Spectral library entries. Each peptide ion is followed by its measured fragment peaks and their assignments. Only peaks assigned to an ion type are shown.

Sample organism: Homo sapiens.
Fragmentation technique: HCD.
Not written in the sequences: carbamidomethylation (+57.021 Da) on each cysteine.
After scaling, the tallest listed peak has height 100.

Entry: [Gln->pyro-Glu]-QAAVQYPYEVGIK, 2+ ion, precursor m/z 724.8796
101.072	15	imm(Q)
102.056	8	imm(E)
129.103	24	y1-H2O
130.087	9	y1-NH3
147.113	28	y1
226.120	9	a3
254.115	9	b3
317.220	25	y3
325.189	66	a4
353.183	35	b4
370.211	8	internal AAVQ
390.168	36	internal PYE
403.229	6	y7 2+
416.289	29	y4
481.242	6	b5
489.237	14	internal PYEV
545.331	8	y5
546.259	14	internal PYEVG
553.231	8	internal YPYE
644.310	9	b6
659.342	12	internal PYEVGI
805.450	100	y7
968.512	78	y8
1079.545	18	y9-NH3
1096.574	14	y9
Match confidence: confident, 99%